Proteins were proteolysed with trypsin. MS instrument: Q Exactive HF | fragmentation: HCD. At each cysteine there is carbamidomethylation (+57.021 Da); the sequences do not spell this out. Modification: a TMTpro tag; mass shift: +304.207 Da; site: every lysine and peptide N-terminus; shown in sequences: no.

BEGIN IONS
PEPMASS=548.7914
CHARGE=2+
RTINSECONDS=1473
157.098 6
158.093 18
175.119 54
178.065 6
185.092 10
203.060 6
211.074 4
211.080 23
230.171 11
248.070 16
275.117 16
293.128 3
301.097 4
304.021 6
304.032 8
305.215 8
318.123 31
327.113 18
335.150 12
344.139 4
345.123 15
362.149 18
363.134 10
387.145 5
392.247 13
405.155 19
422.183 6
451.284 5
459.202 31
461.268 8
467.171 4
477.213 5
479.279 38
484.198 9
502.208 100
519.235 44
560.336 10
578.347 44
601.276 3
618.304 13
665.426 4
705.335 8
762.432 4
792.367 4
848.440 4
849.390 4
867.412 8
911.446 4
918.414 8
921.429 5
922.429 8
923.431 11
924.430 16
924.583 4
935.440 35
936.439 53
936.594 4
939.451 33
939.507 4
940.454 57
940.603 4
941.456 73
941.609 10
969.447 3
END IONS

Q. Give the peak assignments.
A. y4-NH3 (502.208) | y1 (175.119) | y4 (519.235) | b3 (578.347) | b2 (479.279) | y2-NH3 (318.123) | y3-NH3 (405.155) | y1-NH3 (158.093) | internal PSC-H2O (327.113) | internal SC (248.070) | internal PSC (345.123) | y5 (618.304) | b1 (392.247) | y2 (335.150) | internal PS (185.092) | b3-H2O (560.336) | y6 (705.335) | b2-H2O (461.268) | intact tag (305.215) | internal PS-CO (157.098) | y3 (422.183) | a2 (451.284) | b5 (762.432) | y5-NH3 (601.276)

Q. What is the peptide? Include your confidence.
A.
1. SSVPSCR [0.99]

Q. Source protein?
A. medium-chain acyl-CoA ligase (Acsm1, A0A0G2K125), residues 326 to 332; the same sequence is also encoded elsewhere (other genes: 1).

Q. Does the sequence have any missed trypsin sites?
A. No missed sites.

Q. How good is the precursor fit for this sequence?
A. Using the theoretical m/z of 548.7906, one obtains an error of +1.4 ppm.